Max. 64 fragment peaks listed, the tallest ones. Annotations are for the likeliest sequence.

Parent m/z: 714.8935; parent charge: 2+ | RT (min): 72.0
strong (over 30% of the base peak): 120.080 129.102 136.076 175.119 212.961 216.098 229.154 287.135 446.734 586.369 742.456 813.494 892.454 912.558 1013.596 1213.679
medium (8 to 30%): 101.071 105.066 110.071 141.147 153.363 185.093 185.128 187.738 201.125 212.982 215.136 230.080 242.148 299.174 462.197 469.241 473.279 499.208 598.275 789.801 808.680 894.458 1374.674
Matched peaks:
mz,ion
175.119,y1
473.279,y5
586.369,y6
742.456,y8
813.494,y9
912.558,y10
1013.596,y11
1213.679,y13
216.098,b2
287.135,b3
499.208,b5-H2O
598.275,b6-H2O
201.125,int. TV
242.148,int. LGA
101.071,imm Q
Rank 1: SQAETVAGVLGAVAR
Chance of being right: 99%
Intensity explained: 53%
Source protein: KN motif and ankyrin repeat domains 3 (KANK3, E1BNU3)
Position in protein: 582-596
Species: Bos taurus

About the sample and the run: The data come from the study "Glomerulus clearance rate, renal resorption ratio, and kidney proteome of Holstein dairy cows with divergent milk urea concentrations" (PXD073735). The sample under study is from Bos taurus. The sample: strain: German Holstein; material: kidney cortex and medulla; medium: total mixed ration, 15% crude protein. Enzyme: trypsin. Instrument: Q Exactive HF.